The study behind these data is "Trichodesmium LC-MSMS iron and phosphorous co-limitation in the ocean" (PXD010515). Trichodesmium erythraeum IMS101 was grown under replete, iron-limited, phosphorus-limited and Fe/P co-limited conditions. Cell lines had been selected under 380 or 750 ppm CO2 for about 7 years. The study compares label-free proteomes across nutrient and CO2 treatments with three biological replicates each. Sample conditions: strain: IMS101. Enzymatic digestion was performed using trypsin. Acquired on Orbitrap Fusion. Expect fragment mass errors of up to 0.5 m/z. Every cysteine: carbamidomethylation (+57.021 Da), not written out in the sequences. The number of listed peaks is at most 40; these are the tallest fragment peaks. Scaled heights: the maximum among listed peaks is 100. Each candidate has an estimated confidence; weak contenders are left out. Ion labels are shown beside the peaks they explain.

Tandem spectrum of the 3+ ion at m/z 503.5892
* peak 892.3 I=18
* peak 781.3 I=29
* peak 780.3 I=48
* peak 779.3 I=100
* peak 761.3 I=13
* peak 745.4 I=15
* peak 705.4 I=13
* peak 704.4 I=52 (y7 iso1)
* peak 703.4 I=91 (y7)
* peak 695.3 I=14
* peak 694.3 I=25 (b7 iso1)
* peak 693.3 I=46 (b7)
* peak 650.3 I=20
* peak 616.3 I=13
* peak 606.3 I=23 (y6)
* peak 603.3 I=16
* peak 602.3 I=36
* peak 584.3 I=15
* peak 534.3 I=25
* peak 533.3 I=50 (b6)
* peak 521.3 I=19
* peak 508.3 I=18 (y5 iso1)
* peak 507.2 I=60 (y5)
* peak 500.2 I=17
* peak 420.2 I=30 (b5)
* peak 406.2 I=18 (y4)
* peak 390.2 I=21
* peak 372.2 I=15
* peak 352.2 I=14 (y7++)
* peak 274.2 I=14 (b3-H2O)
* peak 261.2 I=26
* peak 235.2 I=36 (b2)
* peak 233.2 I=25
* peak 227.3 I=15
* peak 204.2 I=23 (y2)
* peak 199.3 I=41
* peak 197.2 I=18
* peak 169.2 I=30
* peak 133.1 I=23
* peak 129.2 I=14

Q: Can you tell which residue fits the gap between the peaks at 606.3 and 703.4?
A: Taking the difference yields 97.1, in agreement with proline (P), residue mass 97.1.

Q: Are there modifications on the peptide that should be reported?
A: None to report.

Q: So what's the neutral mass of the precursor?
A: Evaluating 3 × (m/z − 1.00728) gives 1507.746 Da.

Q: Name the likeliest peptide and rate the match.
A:
1. HPGGALCIPVTSDGK | 0.99

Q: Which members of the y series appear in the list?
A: y2, y4, y5, y6 and y7.